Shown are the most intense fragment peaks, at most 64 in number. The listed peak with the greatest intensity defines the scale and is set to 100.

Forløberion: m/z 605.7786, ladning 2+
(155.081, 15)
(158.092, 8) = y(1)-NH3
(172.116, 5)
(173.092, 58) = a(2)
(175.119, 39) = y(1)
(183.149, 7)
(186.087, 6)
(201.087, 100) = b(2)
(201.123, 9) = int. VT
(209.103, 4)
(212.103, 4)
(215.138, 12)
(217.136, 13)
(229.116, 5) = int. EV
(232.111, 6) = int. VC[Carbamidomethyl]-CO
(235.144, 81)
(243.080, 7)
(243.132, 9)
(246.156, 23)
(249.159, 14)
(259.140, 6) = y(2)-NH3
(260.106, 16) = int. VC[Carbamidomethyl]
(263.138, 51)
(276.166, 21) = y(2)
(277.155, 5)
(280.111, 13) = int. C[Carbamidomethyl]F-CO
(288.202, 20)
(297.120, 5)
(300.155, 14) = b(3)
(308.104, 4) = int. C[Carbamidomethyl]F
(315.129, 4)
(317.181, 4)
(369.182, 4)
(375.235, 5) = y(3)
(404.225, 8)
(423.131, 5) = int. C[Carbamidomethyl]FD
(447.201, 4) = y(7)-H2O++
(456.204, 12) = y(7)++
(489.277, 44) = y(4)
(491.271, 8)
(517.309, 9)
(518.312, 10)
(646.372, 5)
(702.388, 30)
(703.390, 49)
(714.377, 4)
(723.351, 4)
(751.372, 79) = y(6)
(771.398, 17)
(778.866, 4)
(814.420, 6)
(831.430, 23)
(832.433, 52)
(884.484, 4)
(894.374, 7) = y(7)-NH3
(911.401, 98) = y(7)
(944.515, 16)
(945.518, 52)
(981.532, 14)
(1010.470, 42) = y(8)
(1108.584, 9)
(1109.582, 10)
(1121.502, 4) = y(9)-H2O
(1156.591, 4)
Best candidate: AEVC[Carbamidomethyl]FDNVTR
Confidence in the match: 0.99
Formula: C50H79N15O18S | Mass error: -1.8 ppm | Intensity explained: 49% | Taxon: Ruegeria pomeroyi | Observed mass: 1209.543 Da | Residues whose order the peaks leave open: A1-E2, F5-D6
Another precursor seems to contribute: KTPLGPDVDLR (2+), giving y(2) 288.202, y(6) 714.377, y(7) 771.398, y(8) 884.484, y(9) 981.532

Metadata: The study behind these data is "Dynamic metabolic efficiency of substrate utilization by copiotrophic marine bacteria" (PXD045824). Organisms in this study: Alteromonas macleodii and Ruegeria pomeroyi DSS-3. Recorded for this sample: strain: DSS-3; material: cells; medium: acetate. Protease used: trypsin. These spectra were measured on Orbitrap Fusion.